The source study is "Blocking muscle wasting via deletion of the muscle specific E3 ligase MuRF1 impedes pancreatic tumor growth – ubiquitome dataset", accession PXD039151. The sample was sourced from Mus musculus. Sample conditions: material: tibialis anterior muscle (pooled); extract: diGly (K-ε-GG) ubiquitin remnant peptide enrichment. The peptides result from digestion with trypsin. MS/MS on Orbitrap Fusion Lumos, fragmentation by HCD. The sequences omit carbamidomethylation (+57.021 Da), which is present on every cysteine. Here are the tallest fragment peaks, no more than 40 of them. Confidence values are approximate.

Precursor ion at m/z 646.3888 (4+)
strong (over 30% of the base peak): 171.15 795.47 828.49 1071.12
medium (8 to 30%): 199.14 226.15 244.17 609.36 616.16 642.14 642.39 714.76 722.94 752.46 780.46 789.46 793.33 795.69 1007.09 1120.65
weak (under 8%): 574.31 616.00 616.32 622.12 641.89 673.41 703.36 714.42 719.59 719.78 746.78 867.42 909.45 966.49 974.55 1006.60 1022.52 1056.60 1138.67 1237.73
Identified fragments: y2 (244.17), y9 (1120.65), y10++ (609.36), y11++ (673.41), y12++ (722.94), y17+++ (714.76), y18+++ (752.46), y19+++ (795.47), y20+++ (828.49), b2 (199.14), b9 (1138.67), b10 (1237.73), b17++ (1056.60), b19+++ (780.46), y2-H2O (226.15), y12-NH3++ (714.42), y16-NH3++ (1006.60), a2 (171.15), prec-H2O++++ (641.89), prec-NH3++++ (642.14), prec-NH3++++ 13C (642.39), y16-NH3++ 13C (1007.09)
Interpretation: VVEIIREWLVKPIRDQHVKPK - 0.99
Modified residues: none | Theoretical neutral mass: 2581.5220 Da | Intensity explained: 69% | Cleavages seen: 10 of 20 | Protein's organism: Mus musculus | Measured neutral mass: 2581.526 Da